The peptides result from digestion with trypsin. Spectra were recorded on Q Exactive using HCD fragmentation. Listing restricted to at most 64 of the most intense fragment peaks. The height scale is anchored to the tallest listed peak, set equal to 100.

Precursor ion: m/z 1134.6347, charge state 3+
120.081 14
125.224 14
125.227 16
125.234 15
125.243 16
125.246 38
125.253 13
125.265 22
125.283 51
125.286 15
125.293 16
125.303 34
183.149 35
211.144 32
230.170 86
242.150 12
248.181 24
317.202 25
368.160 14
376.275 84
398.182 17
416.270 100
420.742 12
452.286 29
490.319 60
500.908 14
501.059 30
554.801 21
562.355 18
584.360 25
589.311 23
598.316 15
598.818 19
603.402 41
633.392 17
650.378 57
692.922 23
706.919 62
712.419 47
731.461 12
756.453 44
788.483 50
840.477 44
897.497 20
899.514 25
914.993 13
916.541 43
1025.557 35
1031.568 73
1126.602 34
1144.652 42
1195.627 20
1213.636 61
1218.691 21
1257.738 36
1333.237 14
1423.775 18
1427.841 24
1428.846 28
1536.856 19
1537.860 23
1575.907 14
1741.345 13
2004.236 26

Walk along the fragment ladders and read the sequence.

The neutral mass of the precursor (m/z 1134.6347, 3+) is 3400.882 Da.

y-ion ladder, read starting at the C-terminus, from H2O plus a proton (19.018):
y1 376.275: +357.257 = K(+229.16)
y2 490.319: +114.044 = N
y3 603.402: +113.083 = L/I
y4 731.461: +128.059 = Q
y5 788.483: +57.022 = G
y6 916.541: +128.058 = Q
y7 1031.568: +115.027 = D
y8 1144.652: +113.084 = L/I
y9 1257.738: +113.086 = L/I
y11 1427.841: +170.103 = a gap, perhaps A + V, or G + L/I
Delta mass, final y ion to intact peptide (MH+): 1974.05 = a gap, not read here

The b series goes from the N-terminus, and its starting value is a proton (1.007):
b1 317.202: +316.195 = S with the terminal +229.16
b2 416.270: +99.068 = V
b4 584.360: +168.090 = a gap, perhaps A + P
b5 712.419: +128.059 = Q
b6 840.477: +128.058 = Q
b7 897.497: +57.020 = G
b8 1025.557: +128.060 = Q
b9 1126.602: +101.045 = T
b10 1213.636: +87.034 = S
b12 1423.775: +210.139 = a gap, perhaps L/I + P
b13 1536.856: +113.081 = L/I

The complement of y 1427.841 lies 438.20 from b 1536.856: a gap, not read here

That gives (+229.16)-SV[168.090]QQGQTS[210.139]L[438.20][170.103]LLDQGQLNK(+229.16); these steps do not settle the rest. Leu and Ile weigh the same, so both are written L.

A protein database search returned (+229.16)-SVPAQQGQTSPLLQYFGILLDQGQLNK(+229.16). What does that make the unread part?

The gap of 168.090 is PA, calculated 168.090.
The gap of 210.139 is PL, calculated 210.137.
The gap of 438.20 is QYF, calculated 438.190.
The gap of 170.103 is GI, calculated 170.106.
Total: 3400.876 Da calculated, 3400.882 Da from the precursor.

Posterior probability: 0.99
What each peak is:
mz,ion
376.275,y1
490.319,y2
603.402,y3
731.461,y4
788.483,y5
916.541,y6
1031.568,y7
1144.652,y8
1257.738,y9
1427.841,y11
317.202,b1
416.270,b2
584.360,b4
712.419,b5
840.477,b6
897.497,b7
1025.557,b8
1126.602,b9
1213.636,b10
1423.775,b12
1536.856,b13
899.514,y6-17
1195.627,b10-18
183.149,internal PL-28
211.144,internal PL
242.150,internal LQ
368.160,internal YFG
452.286,internal PLLQ
120.081,imm(F)
230.170,tag ion
1428.846,y11 isotope
1537.860,b13 isotope